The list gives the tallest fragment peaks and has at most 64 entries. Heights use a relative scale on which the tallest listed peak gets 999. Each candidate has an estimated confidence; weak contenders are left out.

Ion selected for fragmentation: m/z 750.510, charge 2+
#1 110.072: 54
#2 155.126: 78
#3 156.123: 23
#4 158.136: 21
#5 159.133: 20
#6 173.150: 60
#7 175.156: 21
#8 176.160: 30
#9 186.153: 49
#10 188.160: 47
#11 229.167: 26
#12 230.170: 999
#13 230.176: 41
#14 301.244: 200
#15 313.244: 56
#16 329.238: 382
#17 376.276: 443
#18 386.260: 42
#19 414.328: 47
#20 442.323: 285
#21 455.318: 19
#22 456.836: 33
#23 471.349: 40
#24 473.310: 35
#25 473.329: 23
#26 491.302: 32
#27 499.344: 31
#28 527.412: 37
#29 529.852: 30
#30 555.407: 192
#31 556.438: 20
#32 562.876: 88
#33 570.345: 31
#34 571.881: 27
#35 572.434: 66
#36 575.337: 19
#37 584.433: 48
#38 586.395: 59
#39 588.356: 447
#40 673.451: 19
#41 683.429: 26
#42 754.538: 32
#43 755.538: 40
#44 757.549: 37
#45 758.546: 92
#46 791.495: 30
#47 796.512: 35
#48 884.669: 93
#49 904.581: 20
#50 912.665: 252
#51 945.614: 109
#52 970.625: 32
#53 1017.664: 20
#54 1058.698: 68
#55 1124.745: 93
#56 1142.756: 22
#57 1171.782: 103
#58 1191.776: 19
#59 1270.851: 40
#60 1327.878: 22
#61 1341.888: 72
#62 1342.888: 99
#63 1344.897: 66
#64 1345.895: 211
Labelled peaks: 376.276 -> y1 +K(+229.16) | 491.302 -> y2 +D | 588.356 -> y3 +P | 945.614 -> y4 +K(+229.16) | 473.310 -> y4++ | 1058.698 -> y5 +L | 529.852 -> y5++ | 1171.782 -> y6 +I | 586.395 -> y6++ | 329.238 -> b1 +(+229.16)-V | 442.323 -> b2 +I | 555.407 -> b3 +L | 912.665 -> b4 +K(+229.16) | 456.836 -> b4++ | 1124.745 -> b6 +PD | 562.876 -> b6++ | 570.345 -> y3-H2O | 301.244 -> a1 | 414.328 -> a2 | 527.412 -> a3 | 884.669 -> a4 | 455.318 -> int K(+229.16)P | 471.349 -> int LK(+229.16) | 584.433 -> int ILK(+229.16) | 683.429 -> int LK(+229.16)PD | 230.170 -> tag ion
Peptide call: (+229.16)-VILK(+229.16)PDK(+229.16) [very high]
Modifications: a TMT 6/10/11-plex tag on the N-terminus, a TMT 6/10/11-plex tag on K4 and a TMT 6/10/11-plex tag on K7
Calculated monoisotopic mass: 1499.0055 Da
Taxon: Homo sapiens
Stretches of unproven order: none

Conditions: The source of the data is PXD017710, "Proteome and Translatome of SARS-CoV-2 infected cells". Sample: Homo sapiens. Sample conditions: run type: fraction series; material: cells; fraction: 7. Proteolytic enzyme: trypsin. The mass spectrometer used was Q Exactive HF, with HCD as the fragmentation method.